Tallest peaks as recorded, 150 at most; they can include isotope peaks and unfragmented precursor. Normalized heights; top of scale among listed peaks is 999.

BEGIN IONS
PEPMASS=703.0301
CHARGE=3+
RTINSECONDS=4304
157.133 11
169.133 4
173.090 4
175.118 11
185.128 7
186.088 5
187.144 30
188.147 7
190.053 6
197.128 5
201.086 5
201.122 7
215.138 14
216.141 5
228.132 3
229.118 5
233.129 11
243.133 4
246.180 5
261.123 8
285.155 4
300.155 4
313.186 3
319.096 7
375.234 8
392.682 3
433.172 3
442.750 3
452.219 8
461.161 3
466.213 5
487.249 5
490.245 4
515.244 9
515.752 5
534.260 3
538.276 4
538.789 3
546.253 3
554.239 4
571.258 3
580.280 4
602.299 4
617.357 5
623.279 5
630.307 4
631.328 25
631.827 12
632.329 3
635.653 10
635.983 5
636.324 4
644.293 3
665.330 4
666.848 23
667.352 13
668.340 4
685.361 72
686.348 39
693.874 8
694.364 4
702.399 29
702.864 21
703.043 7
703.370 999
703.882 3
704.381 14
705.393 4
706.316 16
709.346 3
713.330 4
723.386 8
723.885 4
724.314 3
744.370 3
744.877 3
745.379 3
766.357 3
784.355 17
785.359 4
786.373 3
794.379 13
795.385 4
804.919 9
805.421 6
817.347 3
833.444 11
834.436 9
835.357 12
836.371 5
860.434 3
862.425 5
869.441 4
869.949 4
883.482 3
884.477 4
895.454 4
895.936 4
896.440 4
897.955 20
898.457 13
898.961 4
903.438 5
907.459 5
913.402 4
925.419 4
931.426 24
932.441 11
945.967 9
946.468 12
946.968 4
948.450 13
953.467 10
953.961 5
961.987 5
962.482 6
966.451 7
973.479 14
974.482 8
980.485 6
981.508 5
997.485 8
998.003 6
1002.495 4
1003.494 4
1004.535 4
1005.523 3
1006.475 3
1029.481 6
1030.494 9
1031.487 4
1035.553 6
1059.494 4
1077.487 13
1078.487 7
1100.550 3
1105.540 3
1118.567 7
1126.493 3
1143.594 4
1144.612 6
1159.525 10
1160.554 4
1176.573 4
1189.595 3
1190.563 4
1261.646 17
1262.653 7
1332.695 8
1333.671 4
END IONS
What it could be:
#1 LAQGEYIAPEKIENVYNR	99%
Elemental formula: C94H147N25O30
Calculated monoisotopic mass: 2106.0746 Da
Mass error: -2.9 ppm
Share of listed intensity explained: 14%
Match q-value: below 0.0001
Precursor neutral mass: 2106.068 Da
What each peak is: a2 at 157.133 | y1 at 175.118 | b2 at 185.128 | b3 at 313.186 | y3 at 452.219 | y4-NH3 at 534.260 | y10++ at 631.328 | y10++ 13C at 631.827 | y10++ 13C2 at 632.329 | b6-H2O at 644.293 | y5 at 665.330 | y11++ at 666.848 | y11++ 13C at 667.352 | y12++ at 723.386 | y12++ 13C at 723.885 | y6 at 794.379 | y6 13C at 795.385 | y13++ at 804.919 | y13++ 13C at 805.421 | y14-H2O++ at 860.434 | y14++ at 869.441 | y14++ 13C at 869.949 | y15++ at 897.955 | y15++ 13C at 898.457 | y15++ 13C2 at 898.961 | y7 at 907.459 | y16-NH3++ at 953.467 | y16-NH3++ 13C at 953.961 | y16++ at 961.987 | y16++ 13C at 962.482 | y17++ at 997.485 | y8 at 1035.553 | y10 at 1261.646 | y10 13C at 1262.653 | y11 at 1332.695

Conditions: The sample is from Cricetulus griseus. The sample: strain: CHO-K1 (monoclonal antibody producing); material: cells; medium: SFM-II; treatment: temperature shift to 31 °C. The digestion used trypsin. For these measurements the instrument was Orbitrap Eclipse and fragmentation was done by HCD.